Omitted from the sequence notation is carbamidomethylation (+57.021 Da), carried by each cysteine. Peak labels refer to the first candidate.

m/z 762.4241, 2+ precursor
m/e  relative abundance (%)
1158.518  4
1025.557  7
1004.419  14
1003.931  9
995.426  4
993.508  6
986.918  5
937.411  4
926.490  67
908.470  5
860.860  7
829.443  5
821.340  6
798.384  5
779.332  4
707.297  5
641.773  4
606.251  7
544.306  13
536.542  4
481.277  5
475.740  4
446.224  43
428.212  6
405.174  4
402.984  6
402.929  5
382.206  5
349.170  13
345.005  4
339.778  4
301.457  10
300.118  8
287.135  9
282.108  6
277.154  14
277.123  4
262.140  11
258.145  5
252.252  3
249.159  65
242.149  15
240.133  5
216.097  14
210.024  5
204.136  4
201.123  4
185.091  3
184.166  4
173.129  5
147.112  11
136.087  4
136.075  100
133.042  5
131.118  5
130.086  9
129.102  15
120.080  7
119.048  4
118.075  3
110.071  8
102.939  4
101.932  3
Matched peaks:
  926.49 y10
  242.15 b2
  129.10 y1-H2O
  544.31 y6
  147.11 y1
  287.14 internal-QAS
  130.09 y1-NH3
  1025.56 y11
  829.44 y9
  908.47 y10-H2O
  240.13 internal-ASV-H2O
  382.21 b4-H2O
  481.28 b5-H2O
  258.15 internal-ASV
  204.14 y2
Proposed sequence: LQASVVPPTSPGVSGK (prob. 0.90)
Modified residues: none | Formula: C67H114N18O22 | Theoretical neutral mass: 1522.8355 Da | Mass error: -1.2 ppm | Explained intensity: 27% | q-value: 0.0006 | Measured neutral mass: 1522.834 Da | Residues whose order the peaks leave open: L1-Q2, A3-V5, P8-S10, P11-S14

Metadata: The sample originates from Sus scrofa domesticus. Cleavage enzyme: trypsin. The mass spectrometer used was Q Exactive HF, with HCD as the fragmentation method.